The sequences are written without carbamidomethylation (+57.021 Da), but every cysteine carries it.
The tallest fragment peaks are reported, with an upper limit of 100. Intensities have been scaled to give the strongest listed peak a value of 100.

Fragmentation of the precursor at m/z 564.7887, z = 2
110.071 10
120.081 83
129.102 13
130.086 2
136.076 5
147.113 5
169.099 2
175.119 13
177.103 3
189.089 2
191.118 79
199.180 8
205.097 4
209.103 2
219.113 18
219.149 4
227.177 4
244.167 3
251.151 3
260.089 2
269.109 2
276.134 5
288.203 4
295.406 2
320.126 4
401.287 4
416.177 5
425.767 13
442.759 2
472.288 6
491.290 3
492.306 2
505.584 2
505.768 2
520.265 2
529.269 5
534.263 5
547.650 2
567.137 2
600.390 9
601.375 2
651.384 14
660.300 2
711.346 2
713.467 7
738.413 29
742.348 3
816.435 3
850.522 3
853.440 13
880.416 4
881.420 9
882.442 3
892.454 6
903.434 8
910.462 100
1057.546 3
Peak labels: 120.081 is immonium F, 136.076 is immonium Y, 175.119 is y1, 177.103 is FG-CO internal, 191.118 is a2, 199.180 is LL-CO internal, 205.097 is FG internal, 219.113 is b2, 227.177 is LL internal, 260.089 is GDS internal, 276.134 is b3, 288.203 is y2, 320.126 is FGD internal, 401.287 is y3, 520.265 is y9-H2O^2+, 529.269 is y9^2+, 651.384 is y5, 738.413 is y6, 853.440 is y7, 892.454 is y8-H2O, 910.462 is y8
Plausible peptides:
#1 AFGDSSYLLR, probability 0.99
Modified residues: none | Formula: C51H77N13O16 | Theoretical neutral mass: 1127.5611 Da | Precursor mass error: +1.5 ppm | Explained intensity: 73% | Cleavages seen: 8 of 9 | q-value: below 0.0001 | Taxon: Homo sapiens | Neutral mass: 1127.563 Da

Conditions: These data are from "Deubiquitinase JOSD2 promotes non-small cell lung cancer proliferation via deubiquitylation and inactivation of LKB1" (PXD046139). Organism(s): Homo sapiens. Experimental condition: material: cell lysate affinity pull-down. Peptides were generated by digestion with trypsin. Acquisition: HCD on Q Exactive Plus.